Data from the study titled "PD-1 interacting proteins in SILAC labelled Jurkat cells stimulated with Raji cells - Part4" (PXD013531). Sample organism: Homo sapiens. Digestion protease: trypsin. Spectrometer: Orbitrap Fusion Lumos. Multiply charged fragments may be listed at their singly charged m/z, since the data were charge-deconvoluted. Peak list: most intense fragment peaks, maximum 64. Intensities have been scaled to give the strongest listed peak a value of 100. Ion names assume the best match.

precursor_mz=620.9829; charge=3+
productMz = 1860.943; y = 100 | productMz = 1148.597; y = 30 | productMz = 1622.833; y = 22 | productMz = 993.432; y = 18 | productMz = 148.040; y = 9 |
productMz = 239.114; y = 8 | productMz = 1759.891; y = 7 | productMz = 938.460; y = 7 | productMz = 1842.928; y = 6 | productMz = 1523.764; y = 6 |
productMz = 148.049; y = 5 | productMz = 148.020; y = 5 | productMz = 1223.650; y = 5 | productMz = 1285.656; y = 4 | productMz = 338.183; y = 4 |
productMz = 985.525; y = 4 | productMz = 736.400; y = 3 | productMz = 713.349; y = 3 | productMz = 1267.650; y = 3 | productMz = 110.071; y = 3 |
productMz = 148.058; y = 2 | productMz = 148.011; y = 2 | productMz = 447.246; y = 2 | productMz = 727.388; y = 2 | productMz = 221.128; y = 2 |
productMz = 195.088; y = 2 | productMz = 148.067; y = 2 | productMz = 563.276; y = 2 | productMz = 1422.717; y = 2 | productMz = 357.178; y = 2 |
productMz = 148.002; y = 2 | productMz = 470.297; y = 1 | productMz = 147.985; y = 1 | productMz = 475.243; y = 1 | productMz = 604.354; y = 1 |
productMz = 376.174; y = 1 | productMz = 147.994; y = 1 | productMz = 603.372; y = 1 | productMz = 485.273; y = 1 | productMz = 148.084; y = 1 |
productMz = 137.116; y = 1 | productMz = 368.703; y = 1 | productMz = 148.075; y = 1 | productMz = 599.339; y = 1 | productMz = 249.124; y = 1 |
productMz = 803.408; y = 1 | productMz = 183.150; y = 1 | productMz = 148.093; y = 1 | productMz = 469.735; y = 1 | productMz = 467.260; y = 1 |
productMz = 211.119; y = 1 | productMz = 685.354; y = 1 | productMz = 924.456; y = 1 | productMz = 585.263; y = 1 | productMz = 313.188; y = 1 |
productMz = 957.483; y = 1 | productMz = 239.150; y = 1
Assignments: {"110.07": "Imm-H", "211.12": "a2", "239.11": "b2", "338.18": "b3", "357.18": "b6 2+", "368.70": "y6 2+", "376.17": "int. THH", "469.74": "y8 2+", "470.30": "y4", "475.24": "int. HVTH", "563.28": "b10 2+", "599.34": "y5", "685.35": "a6", "713.35": "b6", "736.40": "y6", "803.41": "y14-NH3 2+", "938.46": "y8", "1148.60": "y10", "1267.65": "y11-H2O", "1285.66": "y11", "1422.72": "y12", "1523.76": "y13", "1622.83": "y14", "1759.89": "y15", "1860.94": "precursor"}
Best hit: THVTHHPISDHEATLR[+10.0083]
ID confidence: 0.50
Lower-ranked matches: THVTHHPLSDHEATLR[+10.0083], 0.50
The I/L forms fit the peaks equally well.